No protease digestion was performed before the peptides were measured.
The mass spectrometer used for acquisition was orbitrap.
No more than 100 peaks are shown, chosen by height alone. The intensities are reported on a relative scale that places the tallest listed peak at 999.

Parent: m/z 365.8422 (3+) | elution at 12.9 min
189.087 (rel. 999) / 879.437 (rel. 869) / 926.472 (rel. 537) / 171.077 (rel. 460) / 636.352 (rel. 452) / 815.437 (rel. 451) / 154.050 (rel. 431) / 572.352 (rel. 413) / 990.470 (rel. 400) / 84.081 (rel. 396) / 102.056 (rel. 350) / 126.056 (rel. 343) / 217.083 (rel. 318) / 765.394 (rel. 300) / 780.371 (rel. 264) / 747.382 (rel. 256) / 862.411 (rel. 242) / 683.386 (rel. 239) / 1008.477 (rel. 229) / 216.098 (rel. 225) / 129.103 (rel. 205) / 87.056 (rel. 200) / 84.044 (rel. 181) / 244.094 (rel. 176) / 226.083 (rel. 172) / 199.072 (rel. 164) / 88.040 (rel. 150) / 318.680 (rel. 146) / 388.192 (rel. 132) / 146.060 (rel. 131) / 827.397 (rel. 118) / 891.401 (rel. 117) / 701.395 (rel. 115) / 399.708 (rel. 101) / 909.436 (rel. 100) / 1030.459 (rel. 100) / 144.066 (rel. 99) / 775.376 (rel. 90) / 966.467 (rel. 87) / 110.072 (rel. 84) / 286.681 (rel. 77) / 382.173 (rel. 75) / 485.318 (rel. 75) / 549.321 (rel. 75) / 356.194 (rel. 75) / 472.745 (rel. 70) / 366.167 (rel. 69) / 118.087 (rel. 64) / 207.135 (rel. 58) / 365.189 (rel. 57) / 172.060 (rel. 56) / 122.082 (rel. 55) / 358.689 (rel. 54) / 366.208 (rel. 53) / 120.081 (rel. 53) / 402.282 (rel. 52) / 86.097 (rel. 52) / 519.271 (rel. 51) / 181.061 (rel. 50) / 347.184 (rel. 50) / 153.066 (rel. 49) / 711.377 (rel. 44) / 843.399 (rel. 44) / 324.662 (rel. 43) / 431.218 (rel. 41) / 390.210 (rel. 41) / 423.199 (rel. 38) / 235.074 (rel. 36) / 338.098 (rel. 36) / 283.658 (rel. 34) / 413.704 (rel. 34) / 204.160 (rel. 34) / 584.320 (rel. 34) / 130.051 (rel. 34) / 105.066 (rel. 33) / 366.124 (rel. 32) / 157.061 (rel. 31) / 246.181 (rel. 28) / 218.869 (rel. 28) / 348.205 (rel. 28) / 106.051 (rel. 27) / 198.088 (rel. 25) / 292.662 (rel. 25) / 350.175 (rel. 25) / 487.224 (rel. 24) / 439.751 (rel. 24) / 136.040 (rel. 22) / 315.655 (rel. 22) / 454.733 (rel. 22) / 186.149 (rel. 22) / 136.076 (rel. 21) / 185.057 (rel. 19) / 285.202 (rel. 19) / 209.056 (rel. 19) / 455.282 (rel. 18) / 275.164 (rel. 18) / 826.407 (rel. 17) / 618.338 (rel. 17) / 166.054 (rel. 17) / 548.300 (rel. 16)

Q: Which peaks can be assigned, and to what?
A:
84.04 → E-H2O immonium
84.08 → K-NH3 immonium
87.06 → N immonium
102.06 → E immonium
118.09 → y1
189.09 → a2
199.07 → b2-H2O
217.08 → b2
246.18 → y2
275.16 → y4++
286.68 → y5-CH4SO++
318.68 → y5++
402.28 → y3
431.22 → y7-H2O++
485.32 → y4-CH4SO
519.27 → internal SM(+15.99)RK
549.32 → y4
572.35 → y5-CH4SO
618.34 → y5-H2O
636.35 → y5
701.40 → y6-CH4SO
747.38 → y6-H2O
765.39 → y6
815.44 → y7-CH4SO
862.41 → y7-NH3
879.44 → y7
990.47 → y8-H2O
1008.48 → y8

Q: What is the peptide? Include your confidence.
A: SENESM(+15.99)RKV [99%]

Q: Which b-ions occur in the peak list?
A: b2.

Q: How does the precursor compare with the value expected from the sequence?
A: The mass error is +2.0 ppm, as the calculated m/z is 365.8415.

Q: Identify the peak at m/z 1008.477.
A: Ion: y8. m/z: 1008.477. Corresponds to the last 8 residues (ENESMRKV), charge 1+.

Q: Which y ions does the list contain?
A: y1, y2, y3, y4, y5, y6, y7 and y8.